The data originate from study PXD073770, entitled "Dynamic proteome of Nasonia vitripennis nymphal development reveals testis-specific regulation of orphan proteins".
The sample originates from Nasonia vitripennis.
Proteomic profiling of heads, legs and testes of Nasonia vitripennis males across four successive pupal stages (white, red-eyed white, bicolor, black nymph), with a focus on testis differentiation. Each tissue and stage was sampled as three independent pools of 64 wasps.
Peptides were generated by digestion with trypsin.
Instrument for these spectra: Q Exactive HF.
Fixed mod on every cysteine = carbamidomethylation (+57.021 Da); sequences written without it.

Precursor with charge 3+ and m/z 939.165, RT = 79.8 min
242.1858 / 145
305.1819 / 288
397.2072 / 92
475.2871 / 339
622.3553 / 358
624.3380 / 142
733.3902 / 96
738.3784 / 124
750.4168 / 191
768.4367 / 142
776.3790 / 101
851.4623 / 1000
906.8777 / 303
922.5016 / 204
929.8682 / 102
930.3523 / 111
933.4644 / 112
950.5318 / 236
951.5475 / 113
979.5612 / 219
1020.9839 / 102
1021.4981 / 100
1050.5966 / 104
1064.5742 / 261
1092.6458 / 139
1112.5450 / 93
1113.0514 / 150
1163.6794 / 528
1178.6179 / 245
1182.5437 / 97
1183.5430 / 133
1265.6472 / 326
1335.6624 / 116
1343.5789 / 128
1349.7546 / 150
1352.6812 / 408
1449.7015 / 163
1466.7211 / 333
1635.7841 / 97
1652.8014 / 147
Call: IKPGLEGAVNLAWNSSNNVTQFGLGTK (confident)
Mods: none
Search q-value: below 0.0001
Protein: Voltage-dependent anion-selective channel protein 3 (100120516, A0A7M7GKF6)
Taxon: Nasonia vitripennis
Annotated peaks: y3 (305.1819); y5 (475.2871); y6 (622.3553); y7 (750.4168); y8 (851.4623); y9 (950.5318); y10 (1064.5742); y11 (1178.6179); y12 (1265.6472); y13 (1352.6812); y14 (1466.7211); y15 (1652.8014); b2 (242.1858); b10 (979.5612); b11 (1092.6458); b12 (1163.6794); b13 (1349.7546); y7-NH3 (733.3902); y13-NH3 (1335.6624); y14-NH3 (1449.7015); y15-NH3 (1635.7841); internal PGLE (397.2072)